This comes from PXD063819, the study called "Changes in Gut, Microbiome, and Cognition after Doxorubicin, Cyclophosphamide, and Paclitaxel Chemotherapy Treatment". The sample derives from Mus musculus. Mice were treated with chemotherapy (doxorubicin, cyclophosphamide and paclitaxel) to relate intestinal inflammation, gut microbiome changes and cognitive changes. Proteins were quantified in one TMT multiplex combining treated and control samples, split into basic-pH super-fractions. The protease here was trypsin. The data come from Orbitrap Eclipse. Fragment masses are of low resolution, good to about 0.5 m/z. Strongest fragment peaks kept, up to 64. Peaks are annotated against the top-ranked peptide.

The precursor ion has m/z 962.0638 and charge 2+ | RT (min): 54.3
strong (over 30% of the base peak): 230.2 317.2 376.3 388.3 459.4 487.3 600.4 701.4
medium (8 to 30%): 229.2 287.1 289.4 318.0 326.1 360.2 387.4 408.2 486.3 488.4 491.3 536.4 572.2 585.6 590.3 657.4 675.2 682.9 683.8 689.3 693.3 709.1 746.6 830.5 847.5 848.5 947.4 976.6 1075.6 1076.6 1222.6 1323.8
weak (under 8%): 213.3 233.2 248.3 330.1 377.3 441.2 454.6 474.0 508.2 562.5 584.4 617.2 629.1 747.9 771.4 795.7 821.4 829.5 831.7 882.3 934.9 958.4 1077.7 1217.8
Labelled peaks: y_1 +K[+229.1629] at 376.3, y_2 +D at 491.3, y_3 +V at 590.3, y_4 +V at 689.3, y_5 +G at 746.6, y_6 +T at 847.5, y_7 +E at 976.6, y_8 +V at 1075.6, y_9 +F at 1222.6, y_10 +T at 1323.8, b_1 +[+229.1629]-S at 317.2, b_2 +A at 388.3, b_3 +V at 487.3, b_4 +I at 600.4, b_5 +T at 701.4, b_6 +F at 848.5, b_7 +V at 947.4, b_8 +E at 1076.6, y_6-H2O at 829.5, y_7-H2O at 958.4, a_2 at 360.2, a_3 at 459.4, b_6-H2O or y_6-NH3 at 830.5, y_1 M+1 at 377.3, b_3 M+1 at 488.4, b_8 M+1 at 1077.7
Likeliest peptide: [+229.1629]-SAVITFVETGVVDK[+229.1629]
ID confidence: 0.99
Alternative assignments: none close
PTMs: a TMT 6/10/11-plex tag on the N-terminus and a TMT 6/10/11-plex tag on K14; Elemental formula: C82[13C]8H149N17[15N]2O26; Theoretical neutral mass: 1922.1130 Da; Intensity explained: 63%; Protein: N-myc-interactor (Nmi, O35309); Residues: 203-216; Taxon: Mus musculus; Measured neutral mass: 1922.113 Da; Order not fixed by the main ion series: none